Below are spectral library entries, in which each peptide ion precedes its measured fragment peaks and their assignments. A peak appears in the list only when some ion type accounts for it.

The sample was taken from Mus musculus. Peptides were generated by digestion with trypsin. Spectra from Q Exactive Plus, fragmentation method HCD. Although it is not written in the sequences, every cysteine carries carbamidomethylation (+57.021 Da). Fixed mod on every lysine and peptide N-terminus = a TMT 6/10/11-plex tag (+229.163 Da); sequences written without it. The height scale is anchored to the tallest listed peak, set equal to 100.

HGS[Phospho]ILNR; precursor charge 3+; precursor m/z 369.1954
110.0716 : 6 <H immonium>
112.0871 : 6 <R-17 immonium>
158.0926 : 10 <y1-17>
175.1189 : 34 <y1>
184.1183 : 62 <b1^2>
201.6271 : 2 <y3^2>
212.6285 : 11 <b2^2>
230.1702 : 24 <intact tag>
247.1395 : 30 <b3-98^2>
272.1358 : 18 <y2-17>
289.1609 : 49 <y2>
303.6814 : 4 <b4-98^2>
321.1894 : 6 <y6-98^2>
336.5359 : 33 <precursor-98^3>
339.2344 : 8 <a1>
367.2310 : 17 <b1>
385.2194 : 7 <y3-17>
402.2456 : 100 <y3>
424.2499 : 9 <b2>
493.2726 : 32 <b3-98>
515.3283 : 9 <y4>
584.3486 : 10 <y5-98>
606.3522 : 14 <b4-98>
641.3721 : 8 <y6-98>
Chance of being right: 99%

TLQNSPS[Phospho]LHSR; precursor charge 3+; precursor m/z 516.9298
101.0714 : 23 <Q immonium>
110.0716 : 38 <H immonium>
112.0872 : 8 <R-17 immonium>
158.0927 : 5 <y1-17>
175.1191 : 33 <y1>
200.1087 : 6 <y3^2>
230.1703 : 53 <intact tag>
262.1509 : 16 <y2>
291.1613 : 9 <y5-98^2>
331.2181 : 25 <b1>
339.6882 : 11 <y6-98^2>
399.2095 : 19 <y3>
416.3091 : 7 <a2>
444.3025 : 57 <b2>
512.2963 : 13 <y4>
544.3679 : 8 <a3>
572.3607 : 63 <b3>
581.3145 : 16 <y5-98>
658.4081 : 6 <a4>
669.3727 : 5 <b4-17>
678.3684 : 100 <y6-98>
686.4047 : 38 <b4>
745.4406 : 11 <a5>
765.4001 : 8 <y7-98>
773.4352 : 11 <b5>
879.4396 : 9 <y8-98>
Chance of being right: 99%